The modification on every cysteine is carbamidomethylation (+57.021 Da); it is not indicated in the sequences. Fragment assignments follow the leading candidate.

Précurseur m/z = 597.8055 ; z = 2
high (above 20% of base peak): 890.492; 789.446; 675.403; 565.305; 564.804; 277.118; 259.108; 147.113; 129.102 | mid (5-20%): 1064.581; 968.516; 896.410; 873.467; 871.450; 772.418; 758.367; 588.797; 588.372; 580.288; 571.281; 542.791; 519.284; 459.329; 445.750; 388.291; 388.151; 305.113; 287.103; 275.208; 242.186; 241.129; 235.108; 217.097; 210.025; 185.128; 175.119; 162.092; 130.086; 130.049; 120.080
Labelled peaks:
F immonium 120.080
y1-H2O 129.102
a1 130.049
y1-NH3 130.086
y1 147.113
int. AL 185.128
int. LK 242.186
y2 275.208
a2 277.118
b2-H2O 287.103
b2 305.113
b3-H2O 388.151
y3 388.291
y8++ 445.750
y4 459.329
y9++ 519.284
y5 588.372
parent-H2O++ 588.797
y6 675.403
y7-NH3 772.418
y7 789.446
y8-NH3 873.467
y8 890.492
Proposed sequence: (ac)-DFTNSEALKK
P(correct): 80%
Next best: none

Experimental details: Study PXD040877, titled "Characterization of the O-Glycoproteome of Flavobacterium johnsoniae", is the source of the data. Species sampled: Flavobacterium johnsoniae UW101. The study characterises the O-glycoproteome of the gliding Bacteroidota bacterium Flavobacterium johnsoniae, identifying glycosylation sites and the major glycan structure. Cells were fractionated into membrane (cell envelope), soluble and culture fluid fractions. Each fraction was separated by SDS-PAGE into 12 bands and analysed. Experimental condition: strain: UW101; extract: SDS-PAGE gel bands, trypsin digest. Proteolysis: trypsin. Mass spectrometer used: Orbitrap Fusion Lumos.